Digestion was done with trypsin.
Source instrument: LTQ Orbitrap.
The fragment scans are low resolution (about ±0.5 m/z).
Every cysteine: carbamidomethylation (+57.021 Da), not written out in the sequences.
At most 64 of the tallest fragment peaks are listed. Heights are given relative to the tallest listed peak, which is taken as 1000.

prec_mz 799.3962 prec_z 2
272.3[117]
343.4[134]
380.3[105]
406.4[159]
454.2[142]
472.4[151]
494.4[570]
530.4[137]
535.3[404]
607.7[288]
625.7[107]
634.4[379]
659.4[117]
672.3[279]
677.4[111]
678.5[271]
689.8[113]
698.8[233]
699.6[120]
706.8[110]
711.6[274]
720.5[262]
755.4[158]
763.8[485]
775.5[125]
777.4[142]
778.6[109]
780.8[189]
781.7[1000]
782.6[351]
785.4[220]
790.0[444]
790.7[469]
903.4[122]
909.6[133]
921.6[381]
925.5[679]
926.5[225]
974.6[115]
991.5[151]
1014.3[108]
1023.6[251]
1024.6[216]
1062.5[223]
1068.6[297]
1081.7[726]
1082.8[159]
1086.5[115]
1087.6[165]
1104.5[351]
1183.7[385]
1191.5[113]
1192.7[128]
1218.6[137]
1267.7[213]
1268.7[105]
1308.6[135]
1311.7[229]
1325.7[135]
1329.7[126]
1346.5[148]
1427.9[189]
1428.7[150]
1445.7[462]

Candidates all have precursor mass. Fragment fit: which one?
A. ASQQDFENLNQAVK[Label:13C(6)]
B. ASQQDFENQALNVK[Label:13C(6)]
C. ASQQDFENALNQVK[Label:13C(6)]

Chosen: C (ASQQDFENALNQVK[Label:13C(6)]).

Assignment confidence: 0.99
Peak annotations:
380.3	y(3)
494.4	y(4)
530.4	b(5)
607.7	y(5)
659.4	b(6)-H2O
677.4	b(6)
678.5	y(6)
720.5	y(12)^2+
763.8	y(13)^2+
775.5	y(7)-NH3
790.7	p-H2O^2+
921.6	y(8)
991.5	b(9)
1068.6	y(9)
1086.5	b(10)-H2O
1087.6	b(10)-NH3
1104.5	b(10)
1183.7	y(10)
1218.6	b(11)
1311.7	y(11)
1329.7	b(12)-NH3
1346.5	b(12)
1445.7	b(13)